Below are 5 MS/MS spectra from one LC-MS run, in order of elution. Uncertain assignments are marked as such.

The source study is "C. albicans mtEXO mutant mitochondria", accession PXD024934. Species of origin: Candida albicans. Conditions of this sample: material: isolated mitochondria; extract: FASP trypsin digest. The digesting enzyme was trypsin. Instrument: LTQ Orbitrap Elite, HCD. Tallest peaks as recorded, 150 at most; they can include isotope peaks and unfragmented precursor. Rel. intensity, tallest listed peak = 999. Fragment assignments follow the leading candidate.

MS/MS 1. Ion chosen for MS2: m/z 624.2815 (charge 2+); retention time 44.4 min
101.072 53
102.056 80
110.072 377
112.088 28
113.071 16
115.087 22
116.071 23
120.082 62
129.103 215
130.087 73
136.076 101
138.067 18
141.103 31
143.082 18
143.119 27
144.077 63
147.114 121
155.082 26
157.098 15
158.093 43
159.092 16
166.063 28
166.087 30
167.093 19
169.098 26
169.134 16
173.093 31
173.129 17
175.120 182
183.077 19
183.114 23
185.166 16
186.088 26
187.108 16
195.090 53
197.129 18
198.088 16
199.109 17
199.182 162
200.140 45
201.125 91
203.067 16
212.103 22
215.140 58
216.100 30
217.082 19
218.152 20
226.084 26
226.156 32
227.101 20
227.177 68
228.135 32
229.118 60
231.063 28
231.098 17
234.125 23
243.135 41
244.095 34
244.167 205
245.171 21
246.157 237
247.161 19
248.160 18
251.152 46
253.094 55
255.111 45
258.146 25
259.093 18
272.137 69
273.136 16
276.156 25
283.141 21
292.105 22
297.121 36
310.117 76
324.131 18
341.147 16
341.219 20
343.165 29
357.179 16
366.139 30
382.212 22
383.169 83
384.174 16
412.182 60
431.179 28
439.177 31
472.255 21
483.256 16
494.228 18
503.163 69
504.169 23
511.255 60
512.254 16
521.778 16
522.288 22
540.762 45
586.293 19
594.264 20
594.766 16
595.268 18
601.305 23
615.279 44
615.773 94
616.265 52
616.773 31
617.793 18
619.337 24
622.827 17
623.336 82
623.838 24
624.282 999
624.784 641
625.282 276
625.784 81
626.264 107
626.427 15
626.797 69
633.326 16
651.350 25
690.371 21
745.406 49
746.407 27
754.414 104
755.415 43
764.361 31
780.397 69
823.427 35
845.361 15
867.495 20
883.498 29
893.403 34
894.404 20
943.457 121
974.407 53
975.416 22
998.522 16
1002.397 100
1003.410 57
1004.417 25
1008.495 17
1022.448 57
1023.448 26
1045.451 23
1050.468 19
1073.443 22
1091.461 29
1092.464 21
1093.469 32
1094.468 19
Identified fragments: y1 +R 175.120, y2 +A 246.157, y6 745.406, b2 +HG 195.090, b5 +NGD(na) 503.163, b9 1002.397, b10 +A 1073.443, y1-NH3 158.093, y10-NH3 1093.469, b3-NH3 292.105, a2 167.093, a10 1045.451, precursor-H2O++ 615.279, precursor-NH3++ 615.773, precursor++ 624.282, immonium E 102.056, immonium H 110.072, immonium R-NH3 112.088, immonium W 159.092, y2 M+1 247.161, b5 M+1 504.169, precursor++ M+1 624.784, precursor++ M+2 625.282, precursor++ M+3 625.784, y6 M+1 746.407, y10-NH3 M+1 1094.468
Likeliest peptide: HGNGDAWLEAR and a sodium ion in place of a proton (+21.982 Da), position not fixed by the fragments (0.35); alternatively something else (0.65)

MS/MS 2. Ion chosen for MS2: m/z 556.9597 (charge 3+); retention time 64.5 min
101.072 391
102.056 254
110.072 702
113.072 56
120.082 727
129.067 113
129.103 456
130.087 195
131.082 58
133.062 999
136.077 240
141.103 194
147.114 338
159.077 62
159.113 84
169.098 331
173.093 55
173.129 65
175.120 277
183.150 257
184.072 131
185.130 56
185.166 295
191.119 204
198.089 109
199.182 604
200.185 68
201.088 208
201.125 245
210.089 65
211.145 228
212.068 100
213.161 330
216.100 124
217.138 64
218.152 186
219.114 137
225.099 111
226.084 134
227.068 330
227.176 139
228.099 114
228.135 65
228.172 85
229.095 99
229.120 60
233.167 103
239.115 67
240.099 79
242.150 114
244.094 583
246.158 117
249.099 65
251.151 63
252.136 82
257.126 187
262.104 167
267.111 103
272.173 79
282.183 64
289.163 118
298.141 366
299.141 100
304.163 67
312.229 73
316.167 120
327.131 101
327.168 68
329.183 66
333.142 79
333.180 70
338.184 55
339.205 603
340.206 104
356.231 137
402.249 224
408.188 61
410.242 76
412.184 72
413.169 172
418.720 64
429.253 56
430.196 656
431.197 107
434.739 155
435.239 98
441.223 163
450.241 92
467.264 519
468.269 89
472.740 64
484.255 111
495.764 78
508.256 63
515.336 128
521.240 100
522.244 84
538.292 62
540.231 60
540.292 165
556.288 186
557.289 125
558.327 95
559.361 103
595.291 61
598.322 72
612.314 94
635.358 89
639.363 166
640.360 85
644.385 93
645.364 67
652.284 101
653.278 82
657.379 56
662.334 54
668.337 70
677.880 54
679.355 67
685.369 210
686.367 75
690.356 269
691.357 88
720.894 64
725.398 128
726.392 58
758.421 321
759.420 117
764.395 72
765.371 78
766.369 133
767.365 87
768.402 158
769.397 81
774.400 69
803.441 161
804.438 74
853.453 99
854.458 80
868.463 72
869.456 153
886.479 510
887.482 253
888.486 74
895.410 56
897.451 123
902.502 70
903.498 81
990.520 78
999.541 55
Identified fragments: y1 +K 147.114, y2 +A 218.152, y4 +HE 484.255, y5 +Q 612.314, y6 +I 725.398, y7 +Q 853.453, y8 +H 990.520, y8++ 495.764, y12++ 720.894, b2 +NN 229.095, b6 679.355, b8++ +HQ 472.740, y1-H2O 129.103, y1-NH3 130.087, y2-NH3 201.125, y3-H2O 329.183, y5-NH3 595.291, y7-NH3++ 418.720, b2-NH3 212.068, b6-NH3 662.334, immonium Q 101.072, immonium E 102.056, immonium H 110.072, y7 M+1 854.458
Likeliest peptide: NNSHLLHQIQHEAK (0.90)
Mods: none | Theoretical neutral mass: 1667.8492 Da | Mass error: +4.8 ppm | Backbone bonds with an ion: 8 of 13 | Species: Candida albicans | Order taken from the database: S3-L6, H11-E12

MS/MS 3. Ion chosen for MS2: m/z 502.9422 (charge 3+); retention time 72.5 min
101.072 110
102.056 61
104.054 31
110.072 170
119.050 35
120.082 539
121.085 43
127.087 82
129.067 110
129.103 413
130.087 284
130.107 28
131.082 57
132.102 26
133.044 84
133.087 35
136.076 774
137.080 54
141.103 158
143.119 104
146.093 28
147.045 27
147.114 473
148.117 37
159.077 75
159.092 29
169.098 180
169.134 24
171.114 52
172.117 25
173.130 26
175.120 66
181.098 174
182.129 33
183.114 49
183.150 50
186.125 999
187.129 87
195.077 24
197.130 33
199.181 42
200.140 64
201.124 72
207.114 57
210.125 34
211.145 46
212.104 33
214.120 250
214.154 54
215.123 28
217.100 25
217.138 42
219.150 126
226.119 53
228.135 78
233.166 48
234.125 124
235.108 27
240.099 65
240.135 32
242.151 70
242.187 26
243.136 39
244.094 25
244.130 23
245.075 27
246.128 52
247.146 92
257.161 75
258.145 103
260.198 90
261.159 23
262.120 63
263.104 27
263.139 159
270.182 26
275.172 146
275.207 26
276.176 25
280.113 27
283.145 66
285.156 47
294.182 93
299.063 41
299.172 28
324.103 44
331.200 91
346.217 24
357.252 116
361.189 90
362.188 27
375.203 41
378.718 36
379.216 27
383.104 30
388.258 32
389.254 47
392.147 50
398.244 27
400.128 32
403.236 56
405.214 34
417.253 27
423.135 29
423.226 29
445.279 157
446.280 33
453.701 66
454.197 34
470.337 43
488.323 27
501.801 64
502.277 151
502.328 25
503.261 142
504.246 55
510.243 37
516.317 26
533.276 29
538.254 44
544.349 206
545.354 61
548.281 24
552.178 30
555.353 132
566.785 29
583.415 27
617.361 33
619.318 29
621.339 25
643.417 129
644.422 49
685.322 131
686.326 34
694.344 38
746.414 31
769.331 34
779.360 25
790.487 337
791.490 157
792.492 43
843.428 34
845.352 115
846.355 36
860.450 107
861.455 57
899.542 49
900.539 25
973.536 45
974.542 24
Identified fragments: y1 +K 147.114, y2 +K 275.207, y3 +N 389.254, y5 +DL 617.361, y6 +E 746.414, y7 +N 860.450, y8 +I 973.536, b2 +TG 159.077, b5 +INF 533.276, y1-H2O 129.103, y1-NH3 130.087, y7-NH3 843.428, a2 131.082, immonium E 102.056, immonium F 120.082, immonium F M+1 121.085, y1-H2O M+1 130.107, y1 M+1 148.117, y7 M+1 861.455, y8 M+1 974.542
Likeliest peptide: TGINFINEDLNKK with an M+1 precursor (0.85); alternatively something else (0.15)
Mods: none | Theoretical neutral mass: 1504.7886 Da | Backbone bonds with an ion: 8 of 12 | Species: Candida albicans | Order taken from the database: T1-G2, I3-F5, D9-L10

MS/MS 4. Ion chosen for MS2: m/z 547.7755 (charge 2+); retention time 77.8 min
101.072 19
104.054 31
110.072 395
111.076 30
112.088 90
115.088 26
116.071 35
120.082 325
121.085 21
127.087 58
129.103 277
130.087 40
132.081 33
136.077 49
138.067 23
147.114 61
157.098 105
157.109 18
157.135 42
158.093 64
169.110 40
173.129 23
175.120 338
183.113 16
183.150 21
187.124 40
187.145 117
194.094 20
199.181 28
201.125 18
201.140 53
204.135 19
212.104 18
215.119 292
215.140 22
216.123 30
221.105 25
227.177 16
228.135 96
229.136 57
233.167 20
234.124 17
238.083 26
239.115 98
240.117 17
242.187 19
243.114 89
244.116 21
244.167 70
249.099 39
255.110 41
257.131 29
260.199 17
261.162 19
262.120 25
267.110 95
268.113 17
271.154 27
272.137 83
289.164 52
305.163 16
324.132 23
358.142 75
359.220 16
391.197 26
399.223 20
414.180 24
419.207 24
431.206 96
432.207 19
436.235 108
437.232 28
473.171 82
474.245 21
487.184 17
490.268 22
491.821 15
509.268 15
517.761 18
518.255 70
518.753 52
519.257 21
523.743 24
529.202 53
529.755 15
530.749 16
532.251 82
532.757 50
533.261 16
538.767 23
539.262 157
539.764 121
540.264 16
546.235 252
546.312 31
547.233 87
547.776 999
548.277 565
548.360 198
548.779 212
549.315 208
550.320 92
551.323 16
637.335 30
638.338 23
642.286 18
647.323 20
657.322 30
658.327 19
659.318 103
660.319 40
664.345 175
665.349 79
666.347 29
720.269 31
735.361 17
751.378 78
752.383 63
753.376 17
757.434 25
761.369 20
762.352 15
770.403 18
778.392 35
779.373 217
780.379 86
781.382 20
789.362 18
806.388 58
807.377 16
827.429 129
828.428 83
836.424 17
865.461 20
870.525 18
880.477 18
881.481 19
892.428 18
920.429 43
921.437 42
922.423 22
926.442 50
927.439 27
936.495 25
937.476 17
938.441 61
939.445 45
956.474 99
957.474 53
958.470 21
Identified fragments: y1 +R 175.120, y5 657.322, y6 +I 770.403, y7 +G 827.429, y8 +E 956.474, b2 +HE 267.110, b3 +G 324.132, y1-H2O 157.109, y1-NH3 158.093, y2-NH3 305.163, y6-NH3 753.376, b2-H2O 249.099, b4-H2O 419.207, a2 239.115, int. GIG 228.135, immonium M 104.054, immonium H 110.072, immonium R-NH3 112.088, immonium F 120.082, immonium H M+1 111.076, immonium F M+1 121.085, a2 M+1 240.117, b2 M+1 268.113, y5 M+1 658.327, y7 M+1 828.428, y8 M+1 957.474, y8 M+2 958.470
Likeliest peptide: HEGIGFMFR with an M+1 precursor (0.90)
Mods: none | Theoretical neutral mass: 1092.5175 Da | Backbone bonds with an ion: 5 of 8 | Species: Candida albicans | Order taken from the database: G5-F8

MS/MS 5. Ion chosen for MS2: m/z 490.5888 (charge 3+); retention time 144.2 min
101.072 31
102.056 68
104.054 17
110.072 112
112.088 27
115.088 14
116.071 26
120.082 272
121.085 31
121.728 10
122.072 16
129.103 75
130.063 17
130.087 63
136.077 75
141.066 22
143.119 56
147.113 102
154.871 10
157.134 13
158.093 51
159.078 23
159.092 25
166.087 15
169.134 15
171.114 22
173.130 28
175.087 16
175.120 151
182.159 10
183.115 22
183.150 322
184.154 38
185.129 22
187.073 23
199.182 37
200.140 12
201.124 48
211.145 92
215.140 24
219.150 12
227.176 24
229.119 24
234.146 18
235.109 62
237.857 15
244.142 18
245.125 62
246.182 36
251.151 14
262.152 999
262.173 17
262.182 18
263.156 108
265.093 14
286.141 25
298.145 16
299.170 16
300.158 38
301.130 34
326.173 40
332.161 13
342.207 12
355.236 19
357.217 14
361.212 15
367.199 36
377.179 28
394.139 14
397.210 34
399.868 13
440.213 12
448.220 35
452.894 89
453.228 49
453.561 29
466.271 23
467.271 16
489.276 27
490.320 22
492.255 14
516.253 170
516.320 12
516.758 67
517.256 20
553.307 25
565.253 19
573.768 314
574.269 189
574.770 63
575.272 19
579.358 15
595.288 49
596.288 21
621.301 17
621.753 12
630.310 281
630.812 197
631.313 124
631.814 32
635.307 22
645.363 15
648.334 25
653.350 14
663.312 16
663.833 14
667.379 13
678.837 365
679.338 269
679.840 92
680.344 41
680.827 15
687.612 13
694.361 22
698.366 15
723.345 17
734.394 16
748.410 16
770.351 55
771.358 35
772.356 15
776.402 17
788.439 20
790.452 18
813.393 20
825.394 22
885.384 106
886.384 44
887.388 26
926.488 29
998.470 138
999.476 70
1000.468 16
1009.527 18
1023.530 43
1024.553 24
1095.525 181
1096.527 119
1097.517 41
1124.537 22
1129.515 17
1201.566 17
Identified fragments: y1 +R 175.120, y2 +S 262.152, y3 +D 377.179, y4 +A 448.220, y5 +F 595.288, y5++ 298.145, y6 +V 694.361, y7 +M 825.394, y9 +AI 1009.527, y10++ +D(na) 573.768, y11++ +I 630.310, y12++ +P 678.837, y12+++ 452.894, b2 +IP 211.145, b6 645.363, b7 +M 776.402, y1-NH3 158.093, y2-H2O 244.142, y2-NH3 245.125, y10-NH3 1129.515, y10-NH3++ 565.253, y11-H2O++ 621.301, a2 183.150, a7 748.410, int. AI-CO 157.134, int. AD-CO 159.078, int. AI 185.129, int. AD 187.073, immonium M 104.054, immonium R-NH3 112.088, immonium F 120.082, immonium F M+1 121.085, a2 M+1 184.154, y2 M+1 263.156, y12+++ M+1 453.228, y12+++ M+2 453.561, y10++ M+1 574.269, y10++ M+2 574.770, y10++ M+3 575.272, y5 M+1 596.288, y11++ M+1 630.812, y11++ M+2 631.313, y11++ M+3 631.814, y12++ M+1 679.338, y12++ M+2 679.840, y12++ M+3 680.344
Likeliest peptide: IPIDAIMVFADSR + a sodium ion in place of a proton (+21.982 Da) (site open) (0.90)
Species: Candida albicans